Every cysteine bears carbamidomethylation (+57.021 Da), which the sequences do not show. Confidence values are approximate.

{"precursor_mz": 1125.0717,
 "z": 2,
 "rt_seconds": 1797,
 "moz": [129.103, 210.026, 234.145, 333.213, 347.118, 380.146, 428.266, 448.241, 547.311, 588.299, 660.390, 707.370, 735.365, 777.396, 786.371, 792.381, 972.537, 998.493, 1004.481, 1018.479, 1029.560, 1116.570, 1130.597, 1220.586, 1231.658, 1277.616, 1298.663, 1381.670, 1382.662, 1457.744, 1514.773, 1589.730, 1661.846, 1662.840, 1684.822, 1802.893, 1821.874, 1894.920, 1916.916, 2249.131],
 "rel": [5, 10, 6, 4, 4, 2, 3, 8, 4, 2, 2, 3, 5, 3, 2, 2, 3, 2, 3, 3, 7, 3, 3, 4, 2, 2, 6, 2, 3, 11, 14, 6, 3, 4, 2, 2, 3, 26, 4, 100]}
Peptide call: KIWCFGPETTGPNTLVDVSK
How sure: near certain
Elemental formula: C101H157N25O31S | Precursor error: +4.0 ppm | Cleavages seen: 14 of 19 | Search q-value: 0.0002 | Source protein: Eukaryotic translation elongation factor 2, putative (ACA1_220140, L8GT20) | Location: 630-649 | Measured neutral mass: 2248.129 Da | Stretches of unproven order: K1-I2, P7-E8, P12-T14, S19-K20
Identified fragments:
y(1)-H2O	129.103
y(2)	234.145
y(3)	333.213
b(3)	428.266
y(4)	448.241
y(5)	547.311
b(4)	588.299
y(6)	660.390
a(5)	707.370
b(5)	735.365
b(14)-H2O++	786.371
b(6)	792.381
y(9)	972.537
y(18)++	1004.481
b(8)	1018.479
y(10)	1029.560
precursor-NH3++	1116.570
y(11)	1130.597
b(10)	1220.586
y(12)	1231.658
b(11)	1277.616
y(14)	1457.744
y(15)	1514.773
b(14)	1589.730
y(16)	1661.846
y(16) 13C	1662.840
b(15)-H2O	1684.822
y(17)	1821.874
b(17)	1916.916
precursor	2249.131

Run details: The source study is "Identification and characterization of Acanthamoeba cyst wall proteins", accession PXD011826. organism=Acanthamoeba castellanii str. Neff. Sample conditions: strain: Neff; material: purified mature cyst walls. Digest: trypsin.